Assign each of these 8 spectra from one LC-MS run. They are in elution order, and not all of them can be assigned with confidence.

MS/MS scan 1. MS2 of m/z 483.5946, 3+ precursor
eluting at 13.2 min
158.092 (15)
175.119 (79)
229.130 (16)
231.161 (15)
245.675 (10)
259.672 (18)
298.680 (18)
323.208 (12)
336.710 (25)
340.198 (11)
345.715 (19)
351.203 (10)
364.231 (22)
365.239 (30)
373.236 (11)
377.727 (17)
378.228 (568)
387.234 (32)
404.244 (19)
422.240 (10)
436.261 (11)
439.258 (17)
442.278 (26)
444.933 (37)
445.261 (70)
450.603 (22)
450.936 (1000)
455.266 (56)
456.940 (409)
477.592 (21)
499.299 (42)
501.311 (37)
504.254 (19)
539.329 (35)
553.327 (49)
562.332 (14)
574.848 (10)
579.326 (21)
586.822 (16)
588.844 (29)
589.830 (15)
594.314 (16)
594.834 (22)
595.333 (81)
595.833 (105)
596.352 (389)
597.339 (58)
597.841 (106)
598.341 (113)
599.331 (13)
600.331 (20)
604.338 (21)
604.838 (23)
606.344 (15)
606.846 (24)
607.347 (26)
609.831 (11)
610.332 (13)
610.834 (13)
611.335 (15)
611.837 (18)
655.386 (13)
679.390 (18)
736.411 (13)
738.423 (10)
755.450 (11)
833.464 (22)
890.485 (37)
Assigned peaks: 175.119 y1 +R; 442.278 y4 +PVA; 499.299 y5 +G; 596.352 y6 +P; 298.680 y6++; 231.161 b1++ +[TMTpro]-R; 259.672 b2++ +G; 336.710 b4++ +PG; 504.254 b7++ +T[Phospho]PG; 158.092 y1-NH3; 229.130 y2-NH3; 579.326 y6-NH3; 679.390 y7-H3PO4; 340.198 y7-H3PO4++; 736.411 y8-H3PO4; 833.464 y9-H3PO4; 890.485 y10-H3PO4; 501.311 b2-NH3; 655.386 b4-NH3; 755.450 b5-H3PO4; 378.228 b5-H3PO4++; 455.266 b7-H3PO4++; 553.327 b9-H3PO4++; 588.844 b10-H3PO4++; 450.936 precursor-H3PO4+++; 477.592 precursor-H2O+++; 351.203 int(PGPV); 422.240 int(PGPVA)
First choice: [TMTpro]-RGPGT[Phospho]PGPVAR, probability 99%
Chemical formula: C53[13C]7H103N18[15N]2O19P; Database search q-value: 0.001

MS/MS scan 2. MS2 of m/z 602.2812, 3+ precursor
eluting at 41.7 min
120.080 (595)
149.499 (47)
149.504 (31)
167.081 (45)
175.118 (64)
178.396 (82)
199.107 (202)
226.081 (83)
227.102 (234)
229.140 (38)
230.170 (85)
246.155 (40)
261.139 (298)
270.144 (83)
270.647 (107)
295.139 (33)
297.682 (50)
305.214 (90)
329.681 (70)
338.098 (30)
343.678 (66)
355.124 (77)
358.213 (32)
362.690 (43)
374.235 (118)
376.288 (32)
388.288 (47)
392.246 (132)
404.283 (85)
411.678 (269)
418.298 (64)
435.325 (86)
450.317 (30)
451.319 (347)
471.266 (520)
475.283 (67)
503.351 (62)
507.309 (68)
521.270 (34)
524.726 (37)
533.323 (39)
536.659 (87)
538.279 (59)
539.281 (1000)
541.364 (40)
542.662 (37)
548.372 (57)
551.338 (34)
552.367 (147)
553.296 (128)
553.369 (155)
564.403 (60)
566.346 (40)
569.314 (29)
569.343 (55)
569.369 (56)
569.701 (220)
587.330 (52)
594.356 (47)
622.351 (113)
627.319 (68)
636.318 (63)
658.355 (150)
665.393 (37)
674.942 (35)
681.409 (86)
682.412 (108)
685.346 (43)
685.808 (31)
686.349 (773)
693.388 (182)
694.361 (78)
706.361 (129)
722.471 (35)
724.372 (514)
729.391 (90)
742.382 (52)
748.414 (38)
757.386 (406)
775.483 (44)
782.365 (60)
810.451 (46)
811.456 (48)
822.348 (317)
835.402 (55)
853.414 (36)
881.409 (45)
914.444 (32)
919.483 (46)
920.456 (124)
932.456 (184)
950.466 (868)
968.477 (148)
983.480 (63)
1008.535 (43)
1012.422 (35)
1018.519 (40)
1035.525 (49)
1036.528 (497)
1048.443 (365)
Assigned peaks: 175.118 y1 +R; 246.155 y2 +A; 471.266 y5 +PGA; 822.348 y8 +PSS[Phospho]; 411.678 y8++; 1048.443 y10 +PE; 524.726 y10++; 392.246 b1 +[TMTpro]-S; 539.281 b2 +M[Oxidation]; 686.349 b3 +F; 757.386 b4 +A; 983.480 b6 +PE; 270.647 y6-H3PO4++; 627.319 y7-H3PO4; 724.372 y8-H3PO4; 362.690 y8-H3PO4++; 853.414 y9-H3PO4; 950.466 y10-H3PO4; 475.283 b2-CH4SO; 521.270 b2-H2O; 622.351 b3-CH4SO; 693.388 b4-CH4SO; 919.483 b6-CH4SO; 658.355 a3; 729.391 a4; 199.107 int(PE-CO); 227.102 int(PE); 120.080 Imm-F; 305.214 cleaved tag
First choice: [TMTpro]-SM[Oxidation]FAPEPSS[Phospho]PGAAR, probability 95%
Chemical formula: C68[13C]7H119N18[15N]2O27PS; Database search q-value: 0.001

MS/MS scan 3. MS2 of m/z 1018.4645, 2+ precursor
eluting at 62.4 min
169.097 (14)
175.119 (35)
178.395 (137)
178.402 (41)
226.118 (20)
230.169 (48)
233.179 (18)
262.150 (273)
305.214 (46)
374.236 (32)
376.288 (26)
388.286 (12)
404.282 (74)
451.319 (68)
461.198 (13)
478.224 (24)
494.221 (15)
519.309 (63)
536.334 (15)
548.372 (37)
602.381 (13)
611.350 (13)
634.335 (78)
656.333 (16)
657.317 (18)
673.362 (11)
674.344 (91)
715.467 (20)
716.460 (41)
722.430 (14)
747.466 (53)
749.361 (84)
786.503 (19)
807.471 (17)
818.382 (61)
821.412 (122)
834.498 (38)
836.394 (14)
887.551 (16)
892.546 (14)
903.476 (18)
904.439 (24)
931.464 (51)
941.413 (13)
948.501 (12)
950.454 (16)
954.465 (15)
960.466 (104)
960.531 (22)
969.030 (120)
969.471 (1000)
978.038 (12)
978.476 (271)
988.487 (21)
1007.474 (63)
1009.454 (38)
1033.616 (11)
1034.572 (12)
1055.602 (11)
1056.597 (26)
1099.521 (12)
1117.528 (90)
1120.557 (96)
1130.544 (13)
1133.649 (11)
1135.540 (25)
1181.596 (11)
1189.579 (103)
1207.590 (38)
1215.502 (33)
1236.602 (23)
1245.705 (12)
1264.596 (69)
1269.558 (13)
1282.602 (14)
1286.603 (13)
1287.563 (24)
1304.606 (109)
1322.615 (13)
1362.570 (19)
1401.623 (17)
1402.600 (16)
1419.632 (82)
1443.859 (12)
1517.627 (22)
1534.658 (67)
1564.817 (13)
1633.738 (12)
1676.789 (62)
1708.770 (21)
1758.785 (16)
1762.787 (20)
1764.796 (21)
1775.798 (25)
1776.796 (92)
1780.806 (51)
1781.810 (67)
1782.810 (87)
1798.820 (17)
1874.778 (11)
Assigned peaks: 175.119 y1 +R; 262.150 y2 +S; 1287.563 y11; 404.282 b1 +[TMTpro]-V; 519.309 b2 +D; 634.335 b3 +D; 749.361 b4 +D; 836.394 b5 +S; 1135.540 b8 +LGE; 1282.602 b9 +F; 656.333 y6-H3PO4; 1189.579 y11-H3PO4; 1269.558 y11-H2O; 1304.606 y12-H3PO4; 1419.632 y13-H3PO4; 1534.658 y14-H3PO4; 818.382 b5-H2O; 931.464 b6-H2O; 988.487 b7-H2O; 1117.528 b8-H2O; 1264.596 b9-H2O; 1676.789 b13-H3PO4; 376.288 a1; 969.471 precursor-H3PO4++; 1009.454 precursor-H2O++; 305.214 cleaved tag
First choice: [TMTpro]-VDDDSLGEFPVT[Phospho]N[Deamidated]SR, probability 80%; or none of these, probability 20%

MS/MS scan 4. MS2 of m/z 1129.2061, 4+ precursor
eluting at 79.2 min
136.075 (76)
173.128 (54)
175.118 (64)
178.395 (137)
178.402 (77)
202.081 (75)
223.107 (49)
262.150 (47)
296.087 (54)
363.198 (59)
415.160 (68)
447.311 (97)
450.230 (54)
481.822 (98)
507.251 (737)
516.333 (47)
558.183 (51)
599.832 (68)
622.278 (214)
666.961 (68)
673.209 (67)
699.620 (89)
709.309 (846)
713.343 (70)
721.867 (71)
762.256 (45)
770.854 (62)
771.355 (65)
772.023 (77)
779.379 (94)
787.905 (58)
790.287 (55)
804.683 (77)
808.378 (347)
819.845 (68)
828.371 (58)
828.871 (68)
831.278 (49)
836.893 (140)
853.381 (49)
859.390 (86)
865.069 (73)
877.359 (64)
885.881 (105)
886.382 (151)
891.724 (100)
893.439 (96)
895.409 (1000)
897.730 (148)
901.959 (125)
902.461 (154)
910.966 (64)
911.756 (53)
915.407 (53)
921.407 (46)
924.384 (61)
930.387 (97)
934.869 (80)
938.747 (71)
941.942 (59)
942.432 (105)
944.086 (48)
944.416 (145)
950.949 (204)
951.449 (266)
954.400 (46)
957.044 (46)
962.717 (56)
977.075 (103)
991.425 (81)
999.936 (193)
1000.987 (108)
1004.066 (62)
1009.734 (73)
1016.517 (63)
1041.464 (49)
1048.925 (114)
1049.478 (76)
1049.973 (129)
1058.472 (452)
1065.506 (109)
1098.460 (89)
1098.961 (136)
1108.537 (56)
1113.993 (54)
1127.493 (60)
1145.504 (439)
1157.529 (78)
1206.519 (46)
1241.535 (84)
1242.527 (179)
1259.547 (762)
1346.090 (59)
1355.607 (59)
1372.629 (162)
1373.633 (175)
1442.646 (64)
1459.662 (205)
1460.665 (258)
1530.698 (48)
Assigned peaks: -
First choice: none found

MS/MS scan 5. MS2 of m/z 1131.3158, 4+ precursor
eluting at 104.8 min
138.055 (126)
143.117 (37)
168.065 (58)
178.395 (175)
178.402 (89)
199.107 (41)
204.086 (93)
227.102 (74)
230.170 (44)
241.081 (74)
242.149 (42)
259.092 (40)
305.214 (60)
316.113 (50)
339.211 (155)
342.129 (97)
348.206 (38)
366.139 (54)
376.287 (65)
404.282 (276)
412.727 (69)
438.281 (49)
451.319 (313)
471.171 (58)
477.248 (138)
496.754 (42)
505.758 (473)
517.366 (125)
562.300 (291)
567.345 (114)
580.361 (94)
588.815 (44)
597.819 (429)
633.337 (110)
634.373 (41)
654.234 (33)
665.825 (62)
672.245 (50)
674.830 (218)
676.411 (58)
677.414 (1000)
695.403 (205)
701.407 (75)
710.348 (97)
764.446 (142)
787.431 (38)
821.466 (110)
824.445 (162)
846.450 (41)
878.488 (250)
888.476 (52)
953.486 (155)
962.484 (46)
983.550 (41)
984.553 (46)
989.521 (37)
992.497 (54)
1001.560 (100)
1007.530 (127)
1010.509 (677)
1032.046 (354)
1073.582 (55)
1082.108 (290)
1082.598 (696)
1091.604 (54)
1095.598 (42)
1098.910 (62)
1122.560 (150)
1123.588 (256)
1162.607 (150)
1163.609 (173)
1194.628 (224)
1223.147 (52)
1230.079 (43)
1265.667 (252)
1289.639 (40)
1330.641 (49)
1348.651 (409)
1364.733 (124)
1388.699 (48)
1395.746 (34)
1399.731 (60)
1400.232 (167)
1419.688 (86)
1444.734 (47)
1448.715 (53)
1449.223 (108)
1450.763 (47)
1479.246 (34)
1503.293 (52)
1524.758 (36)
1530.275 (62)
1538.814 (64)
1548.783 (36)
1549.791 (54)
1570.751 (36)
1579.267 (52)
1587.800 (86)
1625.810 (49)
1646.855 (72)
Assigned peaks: 451.319 y1 +K[TMTpro]; 580.361 y2 +E; 677.414 y3 +P; 339.211 y3++; 764.446 y4 +S; 821.466 y5 +G; 878.488 y6 +G; 1007.530 y7 +E; 1122.560 y8 +D; 1348.651 y10 +PE; 674.830 y10++; 1419.688 y11 +A; 710.348 y11++; 1230.079 y21++; 1448.715 y25++; 1579.267 y27++ +C[Carbamidomethyl]T; 404.282 b1 +[TMTpro]-V; 567.345 b2 +Y; 695.403 b3 +Q; 824.445 b4 +E; 953.486 b5 +E; 1010.509 b6 +G; 1123.588 b7 +L; 1194.628 b8 +A; 1265.667 b9 +A; 1364.733 b10 +V; 1524.758 b11 +C[Carbamidomethyl]; 1625.810 b12 +T; 1032.046 b16++; 1289.639 b21++; 989.521 y7-H2O; 1330.641 y10-H2O; 665.825 y10-H2O++; 1399.731 y25-H3PO4++; 1530.275 y27-H3PO4++; 1570.751 y27-NH3++; 992.497 b6-H2O; 1163.609 b19-H3PO4++; 1479.246 b25-NH3++; 376.287 a1; 1095.598 a7; 199.107 int(TP); 227.102 int(PE); 241.081 int(EE-H2O); 242.149 int(GLA); 259.092 int(EE); 316.113 int(EEG); 342.129 int(PED); 438.281 int(PALR); 471.171 int(PEDE); 305.214 cleaved tag; 1400.232 y25-H3PO4++ isotope; 1449.223 y25++ isotope
First choice: [TMTpro]-VYQEEGLAAVC[Carbamidomethyl]TPALRPPS[Phospho]PGPVLSQAPEDEGGSPEK[TMTpro] at M+1, probability 75%; or [TMTpro]-VYQEEGLAAVC[Carbamidomethyl]TPALRPPS[Phospho]PGPVLSQ[Deamidated]APEDEGGSPEK[TMTpro], probability 25%
The 1 Da shift has two readings: isotope or deamidation.

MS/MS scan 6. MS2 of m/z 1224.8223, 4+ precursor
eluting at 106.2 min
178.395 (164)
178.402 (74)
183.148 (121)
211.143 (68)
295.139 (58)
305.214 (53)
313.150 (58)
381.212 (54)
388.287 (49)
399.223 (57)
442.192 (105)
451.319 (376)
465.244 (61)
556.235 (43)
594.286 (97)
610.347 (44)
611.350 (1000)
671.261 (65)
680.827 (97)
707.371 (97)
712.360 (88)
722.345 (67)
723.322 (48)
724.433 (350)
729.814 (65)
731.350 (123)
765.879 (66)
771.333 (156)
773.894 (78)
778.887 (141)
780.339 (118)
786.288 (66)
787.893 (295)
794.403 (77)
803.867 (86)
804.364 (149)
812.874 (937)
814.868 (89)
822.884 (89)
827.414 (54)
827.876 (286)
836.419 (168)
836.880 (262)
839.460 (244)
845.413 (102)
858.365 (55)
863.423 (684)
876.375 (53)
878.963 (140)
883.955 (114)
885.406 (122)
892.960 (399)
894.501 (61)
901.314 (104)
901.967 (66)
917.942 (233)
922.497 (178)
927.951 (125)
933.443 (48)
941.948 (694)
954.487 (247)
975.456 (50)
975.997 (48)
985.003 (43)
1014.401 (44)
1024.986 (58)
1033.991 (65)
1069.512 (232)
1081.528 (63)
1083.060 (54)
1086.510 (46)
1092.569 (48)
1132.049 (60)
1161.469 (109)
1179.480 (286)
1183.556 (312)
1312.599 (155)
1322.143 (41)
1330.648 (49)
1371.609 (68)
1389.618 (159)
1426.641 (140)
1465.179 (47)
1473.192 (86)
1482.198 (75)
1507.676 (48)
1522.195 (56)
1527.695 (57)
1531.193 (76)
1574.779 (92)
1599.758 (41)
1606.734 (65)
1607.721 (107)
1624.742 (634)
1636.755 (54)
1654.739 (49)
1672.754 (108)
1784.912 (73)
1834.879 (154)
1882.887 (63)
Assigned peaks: 451.319 y1 +K[TMTpro]; 611.350 y2 +C[Carbamidomethyl]; 724.433 y3 +I; 839.460 y4 +D; 954.487 y5 +D; 1069.512 y6 +D; 1183.556 y7 +N; 1312.599 y8 +E; 1426.641 y9 +N; 1527.695 y10 +T; 1624.742 y11 +P; 812.874 y11++; 1834.879 y13 +PL; 917.942 y13++; 975.456 y14++ +D; 465.244 b1 +[TMTpro]-C[Carbamidomethyl]; 594.286 b2 +E; 707.371 b3 +L; 794.403 b4 +S; 729.814 b9++; 780.339 b10++ +T; 1672.754 b11 +I; 836.880 b11++; 885.406 b12++ +P; 1882.887 b13 +I; 941.948 b13++; 1033.991 b15++ +PS; 1531.193 b24++; 1606.734 y11-H2O; 1607.721 y11-NH3; 803.867 y11-H2O++; 804.364 y11-NH3++; 863.423 b5-H3PO4; 680.827 b9-H3PO4++; 731.350 b10-H3PO4++; 771.333 b10-H2O++; 1574.779 b11-H3PO4; 1654.739 b11-H2O; 787.893 b11-H3PO4++; 827.876 b11-H2O++; 836.419 b12-H3PO4++; 1784.912 b13-H3PO4; 892.960 b13-H3PO4++; 933.443 b13-NH3++; 985.003 b15-H3PO4++; 1024.986 b15-H2O++; 1081.528 b16-H2O++; 1132.049 b17-H2O++; 1330.648 b21-H3PO4++; 1482.198 b24-H3PO4++; 183.148 int(IP-CO); 211.143 int(IP); 295.139 int(PTN-H2O); 313.150 int(PTN); 399.223 int(PSLT); 442.192 int(PTNE); 556.235 int(PTNEN); 671.261 int(PTNEND); 712.360 int(PREDTI); 305.214 cleaved tag
First choice: [TMTpro]-C[Carbamidomethyl]ELSS[Phospho]PREDTIPIPSLTSC[Carbamidomethyl]TETSDPLPTNENDDDIC[Carbamidomethyl]K[TMTpro] at M+1, probability 98%
Chemical formula: C187[13C]14H327N48[15N]4O80PS3; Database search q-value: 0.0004

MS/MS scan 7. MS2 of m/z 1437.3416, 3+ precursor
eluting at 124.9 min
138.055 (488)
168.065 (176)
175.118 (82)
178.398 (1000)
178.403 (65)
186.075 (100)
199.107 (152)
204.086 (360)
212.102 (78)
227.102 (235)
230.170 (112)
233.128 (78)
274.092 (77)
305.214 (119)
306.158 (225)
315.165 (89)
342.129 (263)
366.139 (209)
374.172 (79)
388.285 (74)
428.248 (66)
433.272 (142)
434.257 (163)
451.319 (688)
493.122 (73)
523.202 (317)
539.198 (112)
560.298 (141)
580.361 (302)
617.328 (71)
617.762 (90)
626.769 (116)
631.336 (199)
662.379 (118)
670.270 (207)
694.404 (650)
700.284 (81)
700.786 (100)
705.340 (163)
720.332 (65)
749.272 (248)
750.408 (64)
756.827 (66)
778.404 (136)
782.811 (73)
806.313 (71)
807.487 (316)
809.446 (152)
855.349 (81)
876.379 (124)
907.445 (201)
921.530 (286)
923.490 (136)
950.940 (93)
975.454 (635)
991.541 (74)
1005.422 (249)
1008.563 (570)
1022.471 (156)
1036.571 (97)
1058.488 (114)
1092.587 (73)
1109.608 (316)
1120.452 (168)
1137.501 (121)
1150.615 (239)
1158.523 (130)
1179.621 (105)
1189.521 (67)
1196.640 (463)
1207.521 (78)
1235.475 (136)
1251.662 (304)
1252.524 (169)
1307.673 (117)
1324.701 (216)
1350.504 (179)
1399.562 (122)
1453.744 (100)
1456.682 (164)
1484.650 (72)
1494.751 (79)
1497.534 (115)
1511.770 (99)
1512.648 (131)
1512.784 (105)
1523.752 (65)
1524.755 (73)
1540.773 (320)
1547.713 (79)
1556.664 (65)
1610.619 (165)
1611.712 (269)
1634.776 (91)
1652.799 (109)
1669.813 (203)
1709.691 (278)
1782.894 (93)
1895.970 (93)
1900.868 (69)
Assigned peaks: 451.319 y1 +K[TMTpro]; 580.361 y2 +E; 694.404 y3 +N; 807.487 y4 +L; 921.530 y5 +N; 1008.563 y6 +S; 1109.608 y7 +T; 1196.640 y8 +S; 1324.701 y9 +Q; 1453.744 y10 +E; 1540.773 y11 +S; 1669.813 y12 +E; 1782.894 y13 +L; 1895.970 y14 +L; 1652.799 y27++; 434.257 b1 +[TMTpro]-E; 876.379 b5; 1005.422 b6 +E; 1120.452 b7 +D; 1235.475 b8 +D; 1350.504 b9 +D; 1497.534 b10 +M[Oxidation]; 1610.619 b11 +L; 1709.691 b12 +V; 991.541 y6-NH3; 1092.587 y7-NH3; 1179.621 y8-NH3; 1307.673 y9-NH3; 1523.752 y11-NH3; 560.298 b3-H3PO4; 631.336 b4-H3PO4; 778.404 b5-H3PO4; 907.445 b6-H3PO4; 1022.471 b7-H3PO4; 1137.501 b8-H3PO4; 1252.524 b9-H3PO4; 1399.562 b10-H3PO4; 1512.648 b11-H3PO4; 1611.712 b12-H3PO4; 315.165 int(SNL); 428.248 int(SNLL); 493.122 int(DDDM[Oxidation]); 305.214 cleaved tag; 1524.755 y11-NH3 isotope
First choice: [TMTpro]-EGS[Phospho]AFEDDDM[Oxidation]LVSTTTSNLLLESEQSTSNLNEK[TMTpro] at M+1, probability 98%
Chemical formula: C164[13C]14H289N40[15N]4O74PS; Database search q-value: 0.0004

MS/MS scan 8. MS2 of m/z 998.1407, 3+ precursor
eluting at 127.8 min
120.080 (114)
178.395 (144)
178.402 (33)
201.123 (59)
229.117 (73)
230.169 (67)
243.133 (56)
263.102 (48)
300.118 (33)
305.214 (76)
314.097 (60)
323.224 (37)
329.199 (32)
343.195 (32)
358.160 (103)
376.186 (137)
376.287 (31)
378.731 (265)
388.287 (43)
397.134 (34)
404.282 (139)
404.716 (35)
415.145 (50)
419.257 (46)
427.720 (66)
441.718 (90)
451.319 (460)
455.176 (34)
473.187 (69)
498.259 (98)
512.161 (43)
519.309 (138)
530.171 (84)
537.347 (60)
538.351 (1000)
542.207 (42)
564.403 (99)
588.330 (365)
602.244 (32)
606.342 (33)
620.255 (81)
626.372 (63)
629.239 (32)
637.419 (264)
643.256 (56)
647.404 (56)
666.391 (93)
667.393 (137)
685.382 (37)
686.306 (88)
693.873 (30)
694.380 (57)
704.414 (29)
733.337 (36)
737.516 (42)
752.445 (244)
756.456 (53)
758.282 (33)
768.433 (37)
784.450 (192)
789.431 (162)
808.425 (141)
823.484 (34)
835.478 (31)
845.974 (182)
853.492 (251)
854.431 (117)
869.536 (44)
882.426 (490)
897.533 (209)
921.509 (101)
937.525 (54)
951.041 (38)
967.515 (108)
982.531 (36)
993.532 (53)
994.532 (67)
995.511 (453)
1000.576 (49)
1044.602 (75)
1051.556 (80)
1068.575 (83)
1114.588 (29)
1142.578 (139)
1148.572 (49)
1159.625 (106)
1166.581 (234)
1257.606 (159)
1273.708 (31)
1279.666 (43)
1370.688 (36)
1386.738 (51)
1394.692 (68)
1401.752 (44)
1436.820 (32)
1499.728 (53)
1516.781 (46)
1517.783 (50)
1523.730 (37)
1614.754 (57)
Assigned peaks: 451.319 y1 +K[TMTpro]; 538.351 y2 +S; 637.419 y3 +V; 752.445 y4 +D; 853.492 y5 +T; 982.531 y6 +E; 404.282 b1 +[TMTpro]-V; 519.309 b2 +D; 686.306 b3 +S[Phospho]; 882.426 b5 +PV; 995.511 b6 +I; 1142.578 b7 +F; 1257.606 b8 +D; 1370.688 b9 +L; 1499.728 b10 +E; 1614.754 b11 +D; 835.478 y5-H2O; 1051.556 y7-H3PO4; 1166.581 y8-H3PO4; 1279.666 y9-H3PO4; 1394.692 y10-H3PO4; 1523.730 y11-H3PO4; 588.330 b3-H3PO4; 685.382 b4-H3PO4; 784.450 b5-H3PO4; 897.533 b6-H3PO4; 1044.602 b7-H3PO4; 1159.625 b8-H3PO4; 1401.752 b10-H3PO4; 1516.781 b11-H3PO4; 376.287 a1; 854.431 a5; 967.515 a6; 1114.588 a7; 201.123 int(DL-CO); 229.117 int(DL); 243.133 int(LE); 263.102 int(FD); 358.160 int(DLE); 376.186 int(IFD); 473.187 int(DLED); 120.080 Imm-F; 305.214 cleaved tag; 1517.783 b11-H3PO4 isotope
First choice: [TMTpro]-VDS[Phospho]PVIFDLEDLDS[Phospho]ETDVSK[TMTpro] at M+1, probability 99%
Chemical formula: C112[13C]14H203N23[15N]4O51P2; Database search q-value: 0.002

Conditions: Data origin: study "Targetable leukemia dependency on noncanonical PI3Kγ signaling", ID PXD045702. Sampled organism(s): Homo sapiens. The sample: extract: phosphopeptide enrichment (Fe-NTA). Proteolysis: trypsin. Fragmentation was carried out by HCD, with Orbitrap Fusion Lumos as the instrument.